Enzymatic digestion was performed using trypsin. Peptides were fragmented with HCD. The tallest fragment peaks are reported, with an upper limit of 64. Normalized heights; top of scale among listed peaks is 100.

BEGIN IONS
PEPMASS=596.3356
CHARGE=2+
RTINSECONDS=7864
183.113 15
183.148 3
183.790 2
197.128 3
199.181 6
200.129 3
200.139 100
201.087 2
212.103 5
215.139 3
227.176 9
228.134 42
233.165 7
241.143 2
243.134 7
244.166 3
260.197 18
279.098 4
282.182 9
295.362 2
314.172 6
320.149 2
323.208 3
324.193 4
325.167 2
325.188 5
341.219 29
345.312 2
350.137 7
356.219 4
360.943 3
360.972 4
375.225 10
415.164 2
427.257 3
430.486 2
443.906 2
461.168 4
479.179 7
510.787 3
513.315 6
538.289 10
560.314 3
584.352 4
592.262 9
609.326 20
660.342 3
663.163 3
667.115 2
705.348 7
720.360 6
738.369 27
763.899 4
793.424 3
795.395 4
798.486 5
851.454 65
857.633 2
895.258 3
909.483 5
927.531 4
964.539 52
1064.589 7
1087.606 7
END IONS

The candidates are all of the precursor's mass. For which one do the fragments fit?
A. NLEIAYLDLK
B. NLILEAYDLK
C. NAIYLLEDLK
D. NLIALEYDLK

Option B. Matching b and y ions: 4 for A, 9 for B, 2 for C and 7 for D.

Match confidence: 0.99
Identified fragments:
int LI-CO 199.181
a2 200.139
int EA 201.087
int LE-CO 215.139
int LI 227.176
b2 228.134
int LE 243.134
y2 260.197
int YD 279.098
int LEA 314.172
b3-H2O 323.208
b3-NH3 324.193
b3 341.219
int AYD 350.137
int ILE 356.219
y3 375.225
int ILEA 427.257
int EAYD 479.179
y4 538.289
y5 609.326
y6-H2O 720.360
y6 738.369
y7 851.454
y8 964.539